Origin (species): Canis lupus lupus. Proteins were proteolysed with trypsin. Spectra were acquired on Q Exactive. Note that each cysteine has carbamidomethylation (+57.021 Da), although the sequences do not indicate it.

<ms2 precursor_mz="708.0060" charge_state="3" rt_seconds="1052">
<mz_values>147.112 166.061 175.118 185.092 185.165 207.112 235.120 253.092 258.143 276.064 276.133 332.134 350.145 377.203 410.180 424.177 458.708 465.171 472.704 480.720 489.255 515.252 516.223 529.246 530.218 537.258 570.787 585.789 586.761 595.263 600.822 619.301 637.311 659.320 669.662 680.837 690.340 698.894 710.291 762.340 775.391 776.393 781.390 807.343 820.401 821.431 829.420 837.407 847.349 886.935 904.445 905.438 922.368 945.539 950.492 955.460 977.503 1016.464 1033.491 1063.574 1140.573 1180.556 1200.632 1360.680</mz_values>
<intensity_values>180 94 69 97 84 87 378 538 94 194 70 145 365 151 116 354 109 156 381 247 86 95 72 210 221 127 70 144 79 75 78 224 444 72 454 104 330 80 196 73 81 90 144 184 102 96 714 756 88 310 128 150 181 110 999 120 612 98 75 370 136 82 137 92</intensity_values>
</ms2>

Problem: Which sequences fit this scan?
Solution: DPHDPTVCHLLFANQTEK (prob. 99%)

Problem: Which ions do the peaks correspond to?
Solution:
- y1, 147.112
- a2, 185.092
- PH internal, 235.120
- HD internal, 253.092
- y2-H2O, 258.143
- b3-H2O, 332.134
- b3, 350.145
- y3, 377.203
- b4, 465.171
- b9(2+), 530.218
- b10(2+), 586.761
- PTVCH internal, 595.263
- y10(2+), 600.822
- y5, 619.301
- y16(3+), 637.311
- y17(3+), 669.662
- y11(2+), 680.837
- y6, 690.340
- b7, 762.340
- y14(2+), 829.420
- y7, 837.407
- y15(2+), 886.935
- b8, 922.368
- y8, 950.492
- y16(2+), 955.460
- y9, 1063.574
- y10, 1200.632